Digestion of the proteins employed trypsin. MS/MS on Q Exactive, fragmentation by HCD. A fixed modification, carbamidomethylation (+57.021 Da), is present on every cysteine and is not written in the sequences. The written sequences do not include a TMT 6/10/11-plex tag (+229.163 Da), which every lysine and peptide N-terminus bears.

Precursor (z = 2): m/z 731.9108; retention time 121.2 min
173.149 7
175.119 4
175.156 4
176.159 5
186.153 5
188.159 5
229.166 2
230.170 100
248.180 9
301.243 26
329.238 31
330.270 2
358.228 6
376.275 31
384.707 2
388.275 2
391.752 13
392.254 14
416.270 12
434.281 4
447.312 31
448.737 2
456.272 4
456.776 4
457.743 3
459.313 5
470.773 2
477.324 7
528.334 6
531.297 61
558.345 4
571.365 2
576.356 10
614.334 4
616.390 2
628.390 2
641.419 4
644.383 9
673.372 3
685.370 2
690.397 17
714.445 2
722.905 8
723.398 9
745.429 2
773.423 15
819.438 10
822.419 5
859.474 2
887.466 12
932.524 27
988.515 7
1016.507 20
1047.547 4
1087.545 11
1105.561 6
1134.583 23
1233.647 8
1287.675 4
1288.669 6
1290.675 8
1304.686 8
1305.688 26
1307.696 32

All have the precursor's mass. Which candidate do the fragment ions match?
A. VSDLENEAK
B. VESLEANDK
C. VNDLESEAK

A
A count of matched b and y ions gives 16 for A, 4 for B and 8 for C.

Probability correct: 99%
Labelled peaks: cleaved tag (230.170) | a1 (301.243) | b1 (329.238) | y1 (376.275) | a2 (388.275) | b2 (416.270) | y2 (447.312) | b3 (531.297) | y3-H2O (558.345) | y3 (576.356) | a4 (616.390) | b4 (644.383) | y4-NH3 (673.372) | y4 (690.397) | precursor-H2O 2+ (722.905) | precursor-NH3 2+ (723.398) | a5 (745.429) | b5 (773.423) | y5 (819.438) | a6 (859.474) | b6 (887.466) | y6 (932.524) | a7 (988.515) | b7 (1016.507) | y7 (1047.547) | b8 (1087.545) | y8 (1134.583)